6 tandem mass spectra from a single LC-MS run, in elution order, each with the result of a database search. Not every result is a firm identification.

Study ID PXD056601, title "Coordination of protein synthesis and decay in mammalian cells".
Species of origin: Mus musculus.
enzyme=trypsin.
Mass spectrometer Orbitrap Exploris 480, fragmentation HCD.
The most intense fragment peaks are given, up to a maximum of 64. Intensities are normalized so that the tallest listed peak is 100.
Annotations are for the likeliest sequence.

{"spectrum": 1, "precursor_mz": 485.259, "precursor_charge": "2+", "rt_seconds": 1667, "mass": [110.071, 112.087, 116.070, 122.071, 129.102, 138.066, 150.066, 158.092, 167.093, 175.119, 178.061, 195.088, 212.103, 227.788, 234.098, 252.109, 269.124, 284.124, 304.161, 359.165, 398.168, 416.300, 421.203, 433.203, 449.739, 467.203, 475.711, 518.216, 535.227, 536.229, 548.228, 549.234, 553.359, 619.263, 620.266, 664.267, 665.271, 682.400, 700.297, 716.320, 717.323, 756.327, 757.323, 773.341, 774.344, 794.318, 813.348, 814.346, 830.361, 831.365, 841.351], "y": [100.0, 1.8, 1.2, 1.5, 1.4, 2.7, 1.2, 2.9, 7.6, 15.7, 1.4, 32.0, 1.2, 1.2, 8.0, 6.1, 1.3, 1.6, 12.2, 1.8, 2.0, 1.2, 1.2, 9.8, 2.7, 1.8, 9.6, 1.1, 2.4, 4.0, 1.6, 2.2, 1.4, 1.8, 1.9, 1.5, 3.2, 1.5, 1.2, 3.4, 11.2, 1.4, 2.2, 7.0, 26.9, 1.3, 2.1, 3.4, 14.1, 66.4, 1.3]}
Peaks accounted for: no ion series assigned
Candidate: none found
Precursor neutral mass: 968.503 Da
Some peaks fit a peptide that may have been co-isolated: HGGPADEER (2+), giving y1 (175.119); b2 (195.088); b3 (252.109); y2 (304.161); y3 (433.203); b6 (535.227); y4 (548.228); y5 (619.263); b7 (664.267); y6 (716.320); y7 (773.341); y8 (830.361)

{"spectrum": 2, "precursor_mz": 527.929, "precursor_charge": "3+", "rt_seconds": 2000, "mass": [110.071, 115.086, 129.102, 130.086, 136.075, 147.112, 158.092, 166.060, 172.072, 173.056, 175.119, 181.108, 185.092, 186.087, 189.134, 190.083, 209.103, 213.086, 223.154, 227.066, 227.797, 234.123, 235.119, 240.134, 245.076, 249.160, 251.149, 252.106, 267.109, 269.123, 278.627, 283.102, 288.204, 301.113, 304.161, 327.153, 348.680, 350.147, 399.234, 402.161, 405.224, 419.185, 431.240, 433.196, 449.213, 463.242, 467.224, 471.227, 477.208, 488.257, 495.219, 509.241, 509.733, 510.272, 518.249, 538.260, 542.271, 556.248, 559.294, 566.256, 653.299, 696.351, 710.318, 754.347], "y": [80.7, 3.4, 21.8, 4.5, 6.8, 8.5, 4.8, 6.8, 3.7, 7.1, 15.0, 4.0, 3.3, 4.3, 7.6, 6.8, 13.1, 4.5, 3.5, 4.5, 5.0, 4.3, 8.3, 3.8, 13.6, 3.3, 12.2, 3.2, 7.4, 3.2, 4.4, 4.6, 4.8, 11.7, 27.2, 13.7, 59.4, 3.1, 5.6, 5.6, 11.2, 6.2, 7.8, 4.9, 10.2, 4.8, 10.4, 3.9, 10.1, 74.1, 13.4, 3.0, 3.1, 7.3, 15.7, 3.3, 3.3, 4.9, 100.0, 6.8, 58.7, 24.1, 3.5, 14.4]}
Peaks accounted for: no ion series assigned
Candidate: unknown
Precursor neutral mass: 1580.765 Da

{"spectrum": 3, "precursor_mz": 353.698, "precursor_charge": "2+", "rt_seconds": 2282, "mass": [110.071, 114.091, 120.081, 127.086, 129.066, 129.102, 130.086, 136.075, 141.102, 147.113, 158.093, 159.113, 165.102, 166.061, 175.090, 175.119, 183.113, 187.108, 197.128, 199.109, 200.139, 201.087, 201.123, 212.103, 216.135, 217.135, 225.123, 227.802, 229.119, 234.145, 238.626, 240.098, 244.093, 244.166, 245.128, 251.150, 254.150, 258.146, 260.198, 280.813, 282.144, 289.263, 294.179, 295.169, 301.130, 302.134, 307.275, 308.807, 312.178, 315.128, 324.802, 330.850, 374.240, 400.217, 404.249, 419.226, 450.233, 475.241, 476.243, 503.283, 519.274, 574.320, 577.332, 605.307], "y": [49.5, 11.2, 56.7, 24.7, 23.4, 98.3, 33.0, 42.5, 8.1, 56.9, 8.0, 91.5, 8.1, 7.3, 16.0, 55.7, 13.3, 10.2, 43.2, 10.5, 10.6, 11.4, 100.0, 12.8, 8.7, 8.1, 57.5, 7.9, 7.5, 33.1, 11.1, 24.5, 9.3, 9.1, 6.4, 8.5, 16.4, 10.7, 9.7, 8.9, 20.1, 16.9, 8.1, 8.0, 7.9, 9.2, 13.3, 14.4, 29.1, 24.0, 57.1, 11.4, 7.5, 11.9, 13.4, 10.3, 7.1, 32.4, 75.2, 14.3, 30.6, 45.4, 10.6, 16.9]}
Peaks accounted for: no ion series assigned
Candidate: unidentified
Precursor neutral mass: 705.381 Da

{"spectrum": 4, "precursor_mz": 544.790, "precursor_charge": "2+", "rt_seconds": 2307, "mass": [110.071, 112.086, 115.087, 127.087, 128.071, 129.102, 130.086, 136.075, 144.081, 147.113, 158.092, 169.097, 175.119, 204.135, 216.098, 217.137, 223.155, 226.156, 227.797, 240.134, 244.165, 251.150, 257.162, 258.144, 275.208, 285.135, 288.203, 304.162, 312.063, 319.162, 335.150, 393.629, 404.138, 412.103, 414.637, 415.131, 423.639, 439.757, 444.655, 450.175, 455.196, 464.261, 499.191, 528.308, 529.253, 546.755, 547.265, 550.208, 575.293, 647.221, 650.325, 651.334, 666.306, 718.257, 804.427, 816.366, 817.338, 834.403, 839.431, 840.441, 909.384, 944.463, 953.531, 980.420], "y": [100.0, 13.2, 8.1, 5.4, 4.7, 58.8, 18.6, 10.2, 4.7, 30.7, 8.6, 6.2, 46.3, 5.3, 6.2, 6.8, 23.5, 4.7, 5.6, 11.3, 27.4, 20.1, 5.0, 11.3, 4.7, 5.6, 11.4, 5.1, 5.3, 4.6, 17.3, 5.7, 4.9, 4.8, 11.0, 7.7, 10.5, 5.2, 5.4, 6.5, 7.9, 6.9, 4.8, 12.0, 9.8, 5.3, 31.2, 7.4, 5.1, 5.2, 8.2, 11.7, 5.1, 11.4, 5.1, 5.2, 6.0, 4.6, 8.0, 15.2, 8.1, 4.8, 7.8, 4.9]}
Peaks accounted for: no ion series assigned
Candidate: unassigned
Precursor neutral mass: 1087.565 Da

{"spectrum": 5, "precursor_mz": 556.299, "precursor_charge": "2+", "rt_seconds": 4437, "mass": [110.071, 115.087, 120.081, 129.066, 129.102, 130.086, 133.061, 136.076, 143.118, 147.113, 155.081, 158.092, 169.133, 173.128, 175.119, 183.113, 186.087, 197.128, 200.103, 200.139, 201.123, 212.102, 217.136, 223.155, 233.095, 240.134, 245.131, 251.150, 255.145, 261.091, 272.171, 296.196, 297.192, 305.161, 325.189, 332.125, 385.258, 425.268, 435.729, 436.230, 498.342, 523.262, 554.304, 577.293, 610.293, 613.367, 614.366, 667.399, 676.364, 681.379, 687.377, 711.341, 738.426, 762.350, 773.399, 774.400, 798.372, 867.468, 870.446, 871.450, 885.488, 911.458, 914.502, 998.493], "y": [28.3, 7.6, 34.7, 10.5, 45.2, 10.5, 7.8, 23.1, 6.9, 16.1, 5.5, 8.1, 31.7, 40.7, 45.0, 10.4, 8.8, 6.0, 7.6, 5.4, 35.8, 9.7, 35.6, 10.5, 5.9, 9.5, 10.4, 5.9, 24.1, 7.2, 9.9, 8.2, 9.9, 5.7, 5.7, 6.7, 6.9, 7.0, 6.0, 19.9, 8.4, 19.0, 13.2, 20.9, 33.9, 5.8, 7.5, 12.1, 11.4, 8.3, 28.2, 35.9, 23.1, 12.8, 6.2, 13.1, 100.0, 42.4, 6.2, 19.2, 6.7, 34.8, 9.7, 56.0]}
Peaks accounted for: immonium H (110.071); y1-NH3 (158.092); y1 (175.119); a2 (217.136); b2 (245.131); y5-H2O²⁺ (325.189); int(MEA) (332.125); y4 (554.304); y6 (738.426); y7 (867.468)
Candidate: IMEAIELHR
Confidence in the match: 0.99
PTMs: none
Chemical formula: C48H82N14O14S
Matched intensity: 19%
Precursor neutral mass: 1110.583 Da

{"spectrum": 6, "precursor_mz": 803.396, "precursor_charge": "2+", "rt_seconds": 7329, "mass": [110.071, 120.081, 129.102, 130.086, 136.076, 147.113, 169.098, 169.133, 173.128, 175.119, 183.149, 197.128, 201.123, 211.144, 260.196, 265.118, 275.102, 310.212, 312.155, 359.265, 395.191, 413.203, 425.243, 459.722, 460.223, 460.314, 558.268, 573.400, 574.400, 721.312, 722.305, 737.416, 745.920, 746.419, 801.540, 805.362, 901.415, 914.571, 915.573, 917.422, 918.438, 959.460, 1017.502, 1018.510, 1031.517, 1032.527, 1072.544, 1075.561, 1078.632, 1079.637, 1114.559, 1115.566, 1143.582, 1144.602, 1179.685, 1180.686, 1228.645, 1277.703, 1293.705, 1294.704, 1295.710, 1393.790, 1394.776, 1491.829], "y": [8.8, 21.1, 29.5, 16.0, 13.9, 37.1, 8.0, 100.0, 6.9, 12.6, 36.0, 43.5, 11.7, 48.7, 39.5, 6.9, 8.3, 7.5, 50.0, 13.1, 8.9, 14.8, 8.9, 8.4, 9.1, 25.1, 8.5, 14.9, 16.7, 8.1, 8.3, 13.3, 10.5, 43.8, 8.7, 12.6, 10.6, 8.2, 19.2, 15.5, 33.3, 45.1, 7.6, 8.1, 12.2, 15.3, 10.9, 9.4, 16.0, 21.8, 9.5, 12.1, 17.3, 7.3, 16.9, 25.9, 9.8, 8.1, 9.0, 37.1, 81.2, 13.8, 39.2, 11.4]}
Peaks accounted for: immonium Y (136.076); y1 (175.119); a2 (265.118); b2-H2O (275.102); y8 (959.460); b9 (1017.502); b9 M+1 (1018.510); y9 (1072.544); y10 (1143.582)
Candidate: EYGIALPC[Carbamidomethyl]LLDADR
Confidence in the match: 0.60
Not ruled out: VEC[Carbamidomethyl]KGPLSC[Carbamidomethyl]DSILK (confidence 0.05)
The fragments do not clearly separate these candidates.
Precursor neutral mass: 1604.777 Da
Looks chimeric with: IPVDTYNNILTVLK (2+), giving y1 (147.113); b2 (211.144); y2 (260.196); b3 (310.212); y3 (359.265); y4 (460.314); y5 (573.400); y8 (914.571); y11 (1293.705)